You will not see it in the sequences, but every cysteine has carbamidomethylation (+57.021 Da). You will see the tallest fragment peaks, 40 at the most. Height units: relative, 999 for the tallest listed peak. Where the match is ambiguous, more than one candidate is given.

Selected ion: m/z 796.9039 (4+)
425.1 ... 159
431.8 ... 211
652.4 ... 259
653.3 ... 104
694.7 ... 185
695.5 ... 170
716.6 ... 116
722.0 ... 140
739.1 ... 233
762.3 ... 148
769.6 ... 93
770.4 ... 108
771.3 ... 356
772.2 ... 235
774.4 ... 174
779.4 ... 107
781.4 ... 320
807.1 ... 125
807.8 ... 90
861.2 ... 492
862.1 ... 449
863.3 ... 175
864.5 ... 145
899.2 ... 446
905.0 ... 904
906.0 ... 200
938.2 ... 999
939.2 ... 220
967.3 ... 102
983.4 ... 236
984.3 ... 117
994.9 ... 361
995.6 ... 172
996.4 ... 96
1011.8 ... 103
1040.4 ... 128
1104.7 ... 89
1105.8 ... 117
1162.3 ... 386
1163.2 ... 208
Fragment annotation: {"y3 +HLR": 425.1, "y6 +GAV": 652.4, "y8(2+) +PL": 431.8, "y14(2+)": 694.7, "b6": 774.4, "b14(2+)": 899.2, "b17(2+) +PAG": 1011.8, "b19(2+) +GE": 1104.7, "b20(2+) +D": 1162.3, "y25(3+) or b15-H2O(2+)": 938.2, "y19(2+) or b18(2+)": 1040.4, "y6 isotope": 653.3}
Sequence: FILREDPAYLHYYDPAGGEDPLGAVHLR
Probability: 0.99
Mods: none
Chemical formula: C147H214N38O42
Calculated monoisotopic mass: 3183.5778 Da
Mass error: +2.7 ppm
Explained intensity: 34%
Bond coverage: 7 of 27
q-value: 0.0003

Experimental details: Protease: trypsin. The fragmentation method was CID. Fragments were measured at unit resolution, so match them within 0.5 m/z.